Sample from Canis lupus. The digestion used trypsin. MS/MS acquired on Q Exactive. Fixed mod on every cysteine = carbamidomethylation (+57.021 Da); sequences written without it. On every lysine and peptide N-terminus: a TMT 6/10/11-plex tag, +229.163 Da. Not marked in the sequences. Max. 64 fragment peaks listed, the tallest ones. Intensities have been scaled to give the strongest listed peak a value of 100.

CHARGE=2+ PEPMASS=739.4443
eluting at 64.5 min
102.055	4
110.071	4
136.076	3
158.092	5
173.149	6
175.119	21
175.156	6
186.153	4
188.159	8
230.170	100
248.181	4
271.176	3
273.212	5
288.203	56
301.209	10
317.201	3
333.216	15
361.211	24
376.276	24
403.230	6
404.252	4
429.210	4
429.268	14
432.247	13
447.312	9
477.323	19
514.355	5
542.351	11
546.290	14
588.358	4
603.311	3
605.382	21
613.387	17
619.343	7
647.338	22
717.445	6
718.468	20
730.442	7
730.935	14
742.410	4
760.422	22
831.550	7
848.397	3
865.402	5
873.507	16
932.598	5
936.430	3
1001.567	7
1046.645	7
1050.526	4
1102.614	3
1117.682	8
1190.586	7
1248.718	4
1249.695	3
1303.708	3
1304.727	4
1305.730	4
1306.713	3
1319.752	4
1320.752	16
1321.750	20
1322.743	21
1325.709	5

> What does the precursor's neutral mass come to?
1476.874 Da. Working: subtract the proton mass 1.00728 from the m/z, then multiply by 2.

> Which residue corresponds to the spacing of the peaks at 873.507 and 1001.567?
A difference of 128.060 is observed; it matches glutamine (Q), residue mass 128.059.

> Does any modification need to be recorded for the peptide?
No, there is none to report.

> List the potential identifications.
MANTIIQTK
Certainty: almost certain, 99%
Runners-up: none in contention

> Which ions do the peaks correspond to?
mz,ion
376.276,y1+
477.323,y2+
605.382,y3+
718.468,y4+
831.550,y5+
932.598,y6+
1046.645,y7+
1117.682,y8+
361.211,b1+
432.247,b2+
546.290,b3+
647.338,b4+
760.422,b5+
873.507,b6+
1001.567,b7+
1102.614,b8+
588.358,y3-NH3+
742.410,b5-H2O+
333.216,a1+
404.252,a2+
619.343,a4+
730.442,parent-H2O++
730.935,parent-NH3++
230.170,whole tag
Probably co-isolated: AQLAPYSDDLR, charge 2, m/z 739.40; its peaks: y1+ 175.119, y2+ 288.203, y3+ 403.230, b2+ 429.268, b3+ 542.351, b4+ 613.387, y7+ 865.402, b9+ 1190.586